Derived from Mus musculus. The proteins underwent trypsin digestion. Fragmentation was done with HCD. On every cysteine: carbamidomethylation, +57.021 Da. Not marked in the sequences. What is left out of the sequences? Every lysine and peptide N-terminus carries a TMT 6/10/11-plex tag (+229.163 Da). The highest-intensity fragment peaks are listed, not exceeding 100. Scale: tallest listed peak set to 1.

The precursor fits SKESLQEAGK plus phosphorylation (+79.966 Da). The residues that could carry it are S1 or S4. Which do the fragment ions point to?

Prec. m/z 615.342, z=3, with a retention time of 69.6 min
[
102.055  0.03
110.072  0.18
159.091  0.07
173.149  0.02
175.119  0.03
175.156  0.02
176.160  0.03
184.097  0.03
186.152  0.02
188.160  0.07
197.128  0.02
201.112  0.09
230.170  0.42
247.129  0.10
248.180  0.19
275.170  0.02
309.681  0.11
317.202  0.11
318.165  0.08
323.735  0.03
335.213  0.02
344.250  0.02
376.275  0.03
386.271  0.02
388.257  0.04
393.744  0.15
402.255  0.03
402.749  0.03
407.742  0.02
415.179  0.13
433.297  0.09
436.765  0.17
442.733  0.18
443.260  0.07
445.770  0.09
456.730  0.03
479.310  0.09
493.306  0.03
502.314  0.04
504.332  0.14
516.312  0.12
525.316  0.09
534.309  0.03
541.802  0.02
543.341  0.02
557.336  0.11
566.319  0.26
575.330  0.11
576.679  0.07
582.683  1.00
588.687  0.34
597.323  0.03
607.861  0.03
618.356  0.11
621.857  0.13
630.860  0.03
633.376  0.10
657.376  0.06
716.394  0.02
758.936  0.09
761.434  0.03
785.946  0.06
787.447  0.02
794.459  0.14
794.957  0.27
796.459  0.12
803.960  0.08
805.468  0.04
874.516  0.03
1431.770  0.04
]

Answer: S4 (SKES(+79.97)LQEAGK). The fragment evidence, b1+ at 317.202 and b3++ at 402.255, agrees with S4 but not with S1.

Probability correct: 99%
Fragment assignments: y1+ (376.275), y2+ (433.297), y3+ (504.332), y4+ (633.376), y5+ (761.434), y6+ (874.516), b1+ (317.202), b3++ (402.255), b3-NH3++ (393.744), b4-H3PO4++ (436.765), b5-H3PO4++ (493.306), b6-H3PO4++ (557.336), b6-H2O++ (597.323), b7-H3PO4++ (621.857), b8-H3PO4++ (657.376), prec-H3PO4+++ (582.683), immonium E (102.055), intact tag (230.170)